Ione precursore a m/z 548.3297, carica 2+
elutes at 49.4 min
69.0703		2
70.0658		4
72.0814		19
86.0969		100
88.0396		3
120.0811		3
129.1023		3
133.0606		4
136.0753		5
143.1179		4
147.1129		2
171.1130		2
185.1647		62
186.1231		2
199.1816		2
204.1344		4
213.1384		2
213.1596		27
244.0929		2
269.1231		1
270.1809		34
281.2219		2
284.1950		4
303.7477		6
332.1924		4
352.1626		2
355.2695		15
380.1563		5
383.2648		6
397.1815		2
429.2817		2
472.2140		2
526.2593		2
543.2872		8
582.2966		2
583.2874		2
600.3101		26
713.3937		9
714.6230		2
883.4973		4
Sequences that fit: {"IVGLIGPNGAGK": "99%"}
PTMs: none; Calculated mass: 1094.6448 Da; Precursor error: +0.0 ppm; Intensity explained: 88%; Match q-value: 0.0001; Protein's organism: Fructobacillus tropaeoli; Precursor neutral mass: 1094.645 Da; Order taken from the database: I1-V2, P7-N8, G9-A10
Fragment ions:
86.0969: imm L/I
185.1647: a2
270.1809: b3
213.1596: b2
600.3101: y7
72.0814: imm V
355.2695: a4
713.3937: y8
543.2872: y6
383.2648: b4
332.1924: y4
204.1344: y2
70.0658: imm P
883.4973: y10
143.1179: int(GL-CO)
284.1950: int(GLI)
129.1023: y1-H2O
171.1130: int(GL)
526.2593: y6-NH3
147.1129: y1
583.2874: y7-NH3
186.1231: y2-H2O
397.1815: int(PNGAG)
269.1231: int(GPN)

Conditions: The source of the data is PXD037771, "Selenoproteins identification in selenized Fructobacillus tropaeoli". Organism of origin: Fructobacillus tropaeoli. Recorded for this sample: strain: CRL 2034; material: cell-free extract; medium: MRSf; time: 24 h growth; extract: size-exclusion chromatography selenium peak fraction, trypsin digest. Proteins were digested with trypsin. MS instrument: Q Exactive HF | fragmentation: HCD.